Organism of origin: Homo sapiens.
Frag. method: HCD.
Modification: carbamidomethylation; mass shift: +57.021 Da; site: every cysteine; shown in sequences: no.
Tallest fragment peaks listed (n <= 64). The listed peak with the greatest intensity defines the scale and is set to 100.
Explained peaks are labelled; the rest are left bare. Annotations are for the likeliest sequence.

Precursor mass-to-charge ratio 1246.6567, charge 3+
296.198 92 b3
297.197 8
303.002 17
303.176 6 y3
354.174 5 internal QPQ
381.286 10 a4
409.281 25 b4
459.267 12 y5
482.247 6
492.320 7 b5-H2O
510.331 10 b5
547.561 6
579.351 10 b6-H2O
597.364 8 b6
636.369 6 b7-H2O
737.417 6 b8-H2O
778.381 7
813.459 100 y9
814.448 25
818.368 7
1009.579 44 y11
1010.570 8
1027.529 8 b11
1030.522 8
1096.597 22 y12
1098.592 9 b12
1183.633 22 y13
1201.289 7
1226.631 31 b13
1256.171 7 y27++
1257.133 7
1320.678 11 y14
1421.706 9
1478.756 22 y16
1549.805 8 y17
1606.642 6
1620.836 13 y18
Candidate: PVVLTSGTGSQAQPQPAANQALAAGTHSSPVPGSIGVAGR isolated at M+1
Probability: 90%
Mods: none
Calculated monoisotopic mass: 3735.9292 Da
Explained intensity: 80%
Bond coverage: 17 of 39
Taxon: Homo sapiens
Precursor neutral mass: 3736.948 Da (M+1 peak)